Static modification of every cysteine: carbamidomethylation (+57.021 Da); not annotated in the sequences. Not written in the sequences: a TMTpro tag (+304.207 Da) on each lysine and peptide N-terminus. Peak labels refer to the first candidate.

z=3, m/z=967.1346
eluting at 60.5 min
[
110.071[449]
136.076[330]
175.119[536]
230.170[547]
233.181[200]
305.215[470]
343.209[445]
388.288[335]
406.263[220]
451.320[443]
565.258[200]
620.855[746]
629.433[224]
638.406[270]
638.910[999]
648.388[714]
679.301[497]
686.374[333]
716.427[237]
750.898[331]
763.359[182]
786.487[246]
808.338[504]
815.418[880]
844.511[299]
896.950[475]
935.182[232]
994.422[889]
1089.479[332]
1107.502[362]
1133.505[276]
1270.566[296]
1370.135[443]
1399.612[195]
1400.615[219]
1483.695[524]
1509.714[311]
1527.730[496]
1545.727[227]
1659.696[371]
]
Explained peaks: y1 175.119; y5 565.258; y6 679.301; y7 808.338; y8 994.422; y9 1107.502; y10 1270.566; y11 1399.612; y13 1659.696; b6++ 620.855; b7++ 686.374; b8++ 750.898; b9++ 815.418; b10++ 896.950; imm(Y) 136.076; intact tag 305.215; y11 iso1 1400.615
Ranked matches:
1) SKTEADMEEYIWENSSSER: 0.99
Chemical formula: C111[13C]14H193N27[15N]4O45S; Precursor mass error: -0.7 ppm; Explained intensity: 47%; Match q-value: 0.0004; From protein: Small ribosomal subunit protein mS35 (MRPS35, P82673); Position in protein: 242-260; Measured neutral mass: 2898.382 Da; Residues whose order the peaks leave open: S1-D6, S15-E18

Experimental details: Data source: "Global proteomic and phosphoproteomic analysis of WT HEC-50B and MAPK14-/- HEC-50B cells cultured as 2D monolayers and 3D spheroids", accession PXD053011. The origin of the sample is Homo sapiens. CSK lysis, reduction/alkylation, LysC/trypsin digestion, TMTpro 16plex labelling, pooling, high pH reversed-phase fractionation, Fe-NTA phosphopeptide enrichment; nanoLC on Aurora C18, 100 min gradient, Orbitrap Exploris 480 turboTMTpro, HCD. Sample details: strain: HEC-50B; material: cells; time: 12 days culture; extract: phosphopeptides (Fe-NTA enrichment); mixed conditions: wild type and MAPK14 knockout, 2D monolayer and 3D spheroid; fraction: 2. Enzyme: trypsin. How were the spectra acquired? On Orbitrap Exploris 480, using HCD.